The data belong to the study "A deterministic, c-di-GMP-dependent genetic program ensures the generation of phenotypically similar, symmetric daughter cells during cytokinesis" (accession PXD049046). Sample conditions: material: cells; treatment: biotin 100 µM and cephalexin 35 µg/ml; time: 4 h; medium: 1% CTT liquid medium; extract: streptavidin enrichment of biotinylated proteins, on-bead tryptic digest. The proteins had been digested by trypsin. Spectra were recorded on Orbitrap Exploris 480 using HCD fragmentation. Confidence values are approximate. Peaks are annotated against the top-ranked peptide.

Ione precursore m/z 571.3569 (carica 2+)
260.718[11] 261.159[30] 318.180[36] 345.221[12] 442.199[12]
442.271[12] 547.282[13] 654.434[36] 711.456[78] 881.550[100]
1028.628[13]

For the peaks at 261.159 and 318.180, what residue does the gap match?
The spacing of 57.021 matches glycine (G), whose residue mass is 57.021.

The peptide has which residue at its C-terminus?
The residue is arginine (R).

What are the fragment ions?
345.221 -> y3+ | 654.434 -> y6+ | 711.456 -> y7+ | 881.550 -> y9+ | 1028.628 -> y10+ | 261.159 -> b2+ | 318.180 -> b3+

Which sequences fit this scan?
LFGLGPLVLGR (confidence 99%)

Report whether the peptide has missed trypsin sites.
None.

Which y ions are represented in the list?
y3, y6, y7, y9 and y10.

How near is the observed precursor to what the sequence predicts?
theoretical_mz=571.3582; error=-2.3 ppm.

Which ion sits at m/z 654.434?
The peak at m/z 654.434 is the ion y6+, which here means the last 6 residues (PLVLGR), charge 1+.